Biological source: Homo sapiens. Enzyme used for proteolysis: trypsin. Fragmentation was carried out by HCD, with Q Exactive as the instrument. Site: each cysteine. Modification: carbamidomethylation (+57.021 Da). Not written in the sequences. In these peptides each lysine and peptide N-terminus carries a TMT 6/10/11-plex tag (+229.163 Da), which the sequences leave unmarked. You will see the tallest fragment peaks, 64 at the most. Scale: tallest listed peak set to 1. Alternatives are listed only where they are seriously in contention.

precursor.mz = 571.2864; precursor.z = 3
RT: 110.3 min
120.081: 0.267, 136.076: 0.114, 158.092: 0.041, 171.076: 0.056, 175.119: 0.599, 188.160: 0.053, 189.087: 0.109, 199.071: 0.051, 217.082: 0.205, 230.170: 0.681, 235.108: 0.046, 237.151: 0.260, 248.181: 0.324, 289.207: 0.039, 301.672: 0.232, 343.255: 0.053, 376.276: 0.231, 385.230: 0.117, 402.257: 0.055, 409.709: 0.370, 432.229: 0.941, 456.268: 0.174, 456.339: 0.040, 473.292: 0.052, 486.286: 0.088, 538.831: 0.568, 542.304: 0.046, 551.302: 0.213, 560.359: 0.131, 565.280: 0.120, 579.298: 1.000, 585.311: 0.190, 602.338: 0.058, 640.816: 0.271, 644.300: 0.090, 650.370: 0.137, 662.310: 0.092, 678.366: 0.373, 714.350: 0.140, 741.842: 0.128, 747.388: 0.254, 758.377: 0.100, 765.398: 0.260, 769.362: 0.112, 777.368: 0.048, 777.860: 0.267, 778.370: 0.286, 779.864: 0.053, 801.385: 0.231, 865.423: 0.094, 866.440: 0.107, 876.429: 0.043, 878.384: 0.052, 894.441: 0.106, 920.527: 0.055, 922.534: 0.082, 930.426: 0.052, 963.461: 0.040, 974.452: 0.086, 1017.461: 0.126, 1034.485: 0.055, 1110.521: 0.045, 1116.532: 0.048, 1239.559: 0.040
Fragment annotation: y1 +R at 175.119 | y3 +AR at 402.257 | y4 +A at 473.292 | y4^2 at 237.151 | y5 +E at 602.338 | y5^2 at 301.672 | y7^2 +SE at 409.709 | y9 +SE at 1034.485 | y11^2 +FV at 640.816 | b2 +SD at 432.229 | b3 +F at 579.298 | b4 +V at 678.366 | b5 +S at 765.398 | b6 +E at 894.441 | b8 +SE at 1110.521 | b9 +E at 1239.559 | y1-NH3 at 158.092 | y3-NH3 at 385.230 | y4-NH3 at 456.268 | y5-NH3 at 585.311 | y6-NH3 at 714.350 | y7-NH3 at 801.385 | y8-NH3 at 930.426 | y9-NH3 at 1017.461 | y10-NH3 at 1116.532 | b5-H2O at 747.388 | b6-H2O at 876.429 | b7-H2O at 963.461 | a1 at 289.207 | a3 at 551.302 | a4 at 650.370 | a6 at 866.440 | prec-H2O^3 at 565.280 | SE-CO internal at 189.087 | SE-H2O internal at 199.071 | SE internal at 217.082 | imm(F) at 120.081 | cleaved tag at 230.170
Hits:
* SDFVSESEEAARR | very high, 99%
PTMs: only the fixed ones
Chemical formula: C68[13C]4H115N20[15N]O27
Calculated monoisotopic mass: 1710.8376 Da
Bond coverage: 9 of 12
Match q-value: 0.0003
Protein: Telomerase protein component 1 (TEP1, Q99973)
Species: Homo sapiens
Precursor neutral mass: 1710.837 Da